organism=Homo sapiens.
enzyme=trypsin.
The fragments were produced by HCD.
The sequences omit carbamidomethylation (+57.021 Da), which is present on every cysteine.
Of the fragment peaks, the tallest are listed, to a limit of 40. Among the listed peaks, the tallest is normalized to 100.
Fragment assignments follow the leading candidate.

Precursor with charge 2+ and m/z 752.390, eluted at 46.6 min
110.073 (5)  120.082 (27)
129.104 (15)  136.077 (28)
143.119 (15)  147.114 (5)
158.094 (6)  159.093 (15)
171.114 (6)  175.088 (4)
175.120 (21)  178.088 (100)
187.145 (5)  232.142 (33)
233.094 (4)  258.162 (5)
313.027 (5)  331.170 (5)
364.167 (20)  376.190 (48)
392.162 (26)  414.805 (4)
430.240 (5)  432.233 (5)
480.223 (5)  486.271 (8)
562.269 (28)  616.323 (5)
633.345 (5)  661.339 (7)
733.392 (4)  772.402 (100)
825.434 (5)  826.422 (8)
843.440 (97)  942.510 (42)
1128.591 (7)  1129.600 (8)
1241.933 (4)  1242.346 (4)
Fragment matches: y1 +R 175.120; y2 +G 232.142; y7 772.402; y8 +A 843.440; y10 +WV 1128.591; b3 +(ac)-GLY 376.190; b4 +W 562.269; b5 +V 661.339; b8 +APL 942.510; y1-NH3 158.094; y8-H2O 825.434; a5 633.345; int VA-CO 143.119; int VA 171.114; immonium Y 136.077; immonium W 159.093; y10 iso1 1129.600
Likeliest peptide: (ac)-GLYWVAPLNTDGR - 99%
Modifications: acetylation on the N-terminus; Share of listed intensity explained: 63%; Protein's organism: Homo sapiens; Observed mass: 1502.765 Da; Residues whose order the peaks leave open: G1-Y3, P7-L8, N9-D11